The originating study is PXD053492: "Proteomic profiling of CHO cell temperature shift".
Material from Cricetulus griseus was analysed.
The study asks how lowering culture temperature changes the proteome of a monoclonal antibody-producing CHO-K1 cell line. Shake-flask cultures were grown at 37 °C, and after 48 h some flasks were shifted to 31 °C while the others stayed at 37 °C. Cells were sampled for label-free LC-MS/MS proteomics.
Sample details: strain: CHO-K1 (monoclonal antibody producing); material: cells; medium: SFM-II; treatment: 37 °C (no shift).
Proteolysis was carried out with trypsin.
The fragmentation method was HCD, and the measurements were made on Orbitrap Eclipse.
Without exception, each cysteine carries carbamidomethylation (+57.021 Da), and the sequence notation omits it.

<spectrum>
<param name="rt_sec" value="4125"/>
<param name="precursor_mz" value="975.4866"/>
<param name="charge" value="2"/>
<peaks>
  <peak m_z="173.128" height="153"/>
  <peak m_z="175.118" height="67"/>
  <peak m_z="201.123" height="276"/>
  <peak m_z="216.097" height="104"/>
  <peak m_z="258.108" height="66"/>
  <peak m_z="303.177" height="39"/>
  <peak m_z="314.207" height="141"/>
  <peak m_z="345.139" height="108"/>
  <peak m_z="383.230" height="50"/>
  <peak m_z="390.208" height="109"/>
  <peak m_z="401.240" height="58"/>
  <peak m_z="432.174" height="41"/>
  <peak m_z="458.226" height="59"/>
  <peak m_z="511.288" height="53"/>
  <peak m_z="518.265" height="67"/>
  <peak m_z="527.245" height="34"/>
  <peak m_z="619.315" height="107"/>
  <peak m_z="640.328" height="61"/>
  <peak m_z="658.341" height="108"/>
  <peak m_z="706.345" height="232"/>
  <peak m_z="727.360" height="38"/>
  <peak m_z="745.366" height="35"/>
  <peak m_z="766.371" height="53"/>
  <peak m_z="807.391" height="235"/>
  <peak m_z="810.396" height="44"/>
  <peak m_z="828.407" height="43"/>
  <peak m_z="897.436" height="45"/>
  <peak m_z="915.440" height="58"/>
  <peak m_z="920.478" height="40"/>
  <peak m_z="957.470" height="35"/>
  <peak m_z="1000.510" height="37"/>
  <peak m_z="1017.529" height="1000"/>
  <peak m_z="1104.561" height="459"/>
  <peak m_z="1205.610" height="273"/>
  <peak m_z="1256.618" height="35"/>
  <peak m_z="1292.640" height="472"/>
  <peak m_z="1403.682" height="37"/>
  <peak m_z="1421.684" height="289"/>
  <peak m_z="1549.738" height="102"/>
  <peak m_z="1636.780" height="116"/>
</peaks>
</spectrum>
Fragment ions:
173.128: a2+
175.118: y1+
201.123: b2+
216.097: SQ internal
258.108: QE internal
303.177: y2+
314.207: b3+
345.139: SQE internal
383.230: b4-H2O+
390.208: y3+
401.240: b4+
432.174: SQES internal
458.226: LSQE internal
511.288: b5-H2O+
518.265: y4+
619.315: y5+
640.328: b6-H2O+
658.341: b6+
706.345: y6+
727.360: b7-H2O+
745.366: b7+
766.371: y14-H2O++
807.391: y7+
828.407: b8-H2O+
915.440: b9-H2O+
920.478: y8+
1000.510: y9-NH3+
1017.529: y9+
1104.561: y10+
1205.610: y11+
1292.640: y12+
1403.682: y13-H2O+
1421.684: y13+
1549.738: y14+
1636.780: y15+
Peptide matches:
1. SLLSQESTSPLTSTQSQR (99%)
Modifications: none; Chemical formula: C79H136N24O33; Precursor error: -5.9 ppm; Backbone bonds with an ion: 16 of 17; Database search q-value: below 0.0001; Residues whose order the peaks leave open: S1-L2